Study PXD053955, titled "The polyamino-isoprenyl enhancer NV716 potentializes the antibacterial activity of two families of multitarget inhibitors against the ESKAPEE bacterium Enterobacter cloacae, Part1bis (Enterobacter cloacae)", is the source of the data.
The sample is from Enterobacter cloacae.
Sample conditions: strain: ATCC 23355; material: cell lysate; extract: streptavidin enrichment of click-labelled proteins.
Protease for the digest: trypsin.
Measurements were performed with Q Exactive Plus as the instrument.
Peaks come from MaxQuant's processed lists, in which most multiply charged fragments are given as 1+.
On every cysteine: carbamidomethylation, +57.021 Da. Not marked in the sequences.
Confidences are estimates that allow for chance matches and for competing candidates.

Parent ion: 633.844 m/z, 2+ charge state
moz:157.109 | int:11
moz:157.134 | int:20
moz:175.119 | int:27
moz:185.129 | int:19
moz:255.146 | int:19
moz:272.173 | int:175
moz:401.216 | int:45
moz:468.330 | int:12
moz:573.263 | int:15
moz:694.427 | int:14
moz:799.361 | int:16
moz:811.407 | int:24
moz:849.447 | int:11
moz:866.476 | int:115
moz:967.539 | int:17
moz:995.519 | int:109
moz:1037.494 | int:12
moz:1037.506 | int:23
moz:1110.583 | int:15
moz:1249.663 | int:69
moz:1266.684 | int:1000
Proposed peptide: RVVLPEGDEPR (prob. 0.99)
Modified residues: none
Calculated monoisotopic mass: 1265.6728 Da
Matched intensity: 90%
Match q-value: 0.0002
Neutral mass: 1265.673 Da
Residues the ladder does not order: V2-L4, P5-E6, G7-D8
Assignments:
- 157.109: y1-H2O
- 175.119: y1
- 255.146: y2-NH3
- 272.173: y2
- 401.216: y3
- 468.330: b4
- 573.263: y5
- 694.427: b6
- 799.361: y7
- 849.447: b8-NH3
- 866.476: b8
- 995.519: b9
- 1110.583: y10
- 1266.684: precursor